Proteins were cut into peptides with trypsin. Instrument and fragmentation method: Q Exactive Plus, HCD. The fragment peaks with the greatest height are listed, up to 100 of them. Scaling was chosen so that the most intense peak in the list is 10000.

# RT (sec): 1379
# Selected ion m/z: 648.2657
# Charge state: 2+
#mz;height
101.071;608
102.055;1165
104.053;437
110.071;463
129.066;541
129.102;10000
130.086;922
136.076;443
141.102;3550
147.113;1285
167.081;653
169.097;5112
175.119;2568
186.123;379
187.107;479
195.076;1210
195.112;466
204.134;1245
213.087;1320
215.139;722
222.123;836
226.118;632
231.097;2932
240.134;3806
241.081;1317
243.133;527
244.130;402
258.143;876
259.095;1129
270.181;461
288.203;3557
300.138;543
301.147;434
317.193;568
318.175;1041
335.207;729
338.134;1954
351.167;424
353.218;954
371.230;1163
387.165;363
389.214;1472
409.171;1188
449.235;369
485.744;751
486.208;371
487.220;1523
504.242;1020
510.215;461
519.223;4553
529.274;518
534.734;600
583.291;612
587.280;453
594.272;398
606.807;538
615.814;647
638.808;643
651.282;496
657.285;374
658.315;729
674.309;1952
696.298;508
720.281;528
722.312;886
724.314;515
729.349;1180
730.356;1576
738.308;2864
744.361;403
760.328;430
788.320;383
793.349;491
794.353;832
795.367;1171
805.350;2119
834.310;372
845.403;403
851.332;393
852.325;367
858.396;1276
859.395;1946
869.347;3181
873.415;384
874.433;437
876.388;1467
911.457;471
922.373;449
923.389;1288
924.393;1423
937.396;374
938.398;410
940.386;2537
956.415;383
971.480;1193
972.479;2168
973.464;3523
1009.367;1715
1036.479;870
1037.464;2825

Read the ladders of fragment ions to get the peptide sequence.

Taking the precursor at m/z 648.2657 with its charge of 2+, we get a neutral mass of 1294.517 Da.

y series, read from the C-terminus, beginning at water plus a proton (19.018):
y1 147.113: +128.095 = K
y2 204.134: +57.021 = G
y3 318.175: +114.041 = N
y4 389.214: +71.039 = A
y5 504.242: +115.028 = D
y6 651.282: +147.040 = M(+15.99)
y7 738.308: +87.026 = S
y8 869.347: +131.039 = M
y9 940.386: +71.039 = A
Delta mass, final y ion to intact peptide (MH+): 355.14 = residues left unassigned

Sequence with mass gaps: [355.14]AMSM[Oxidation]DANGK.

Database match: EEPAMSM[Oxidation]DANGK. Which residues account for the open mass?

355.14 Da is EEP, whose residues add up to 355.138.
Total: 1294.517 Da calculated, 1294.517 Da from the precursor.

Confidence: 98%
Assignments:
147.113 → y1
204.134 → y2
318.175 → y3
389.214 → y4
504.242 → y5
651.282 → y6
738.308 → y7
869.347 → y8
940.386 → y9
519.223 → y10^2+
259.095 → b2
129.102 → y1-H2O
130.086 → y1-NH3
186.123 → y2-H2O
187.107 → y2-NH3
301.147 → y3-NH3
587.280 → y6-CH4SO
674.309 → y7-CH4SO
805.350 → y8-CH4SO
851.332 → y8-H2O
852.325 → y8-NH3
876.388 → y9-CH4SO
922.373 → y9-H2O
487.220 → y10-CH4SO^2+
510.215 → y10-H2O^2+
241.081 → b2-H2O
338.134 → b3-H2O
409.171 → b4-H2O
102.055 → a1
231.097 → a2
300.138 → int. PAM
104.053 → Imm-M
Looks chimeric with: EKLEAEM[Oxidation]EAAR (2+), giving y1 175.119, b2 258.143, y3 317.193, b3 371.230, y6 722.312, y7 793.349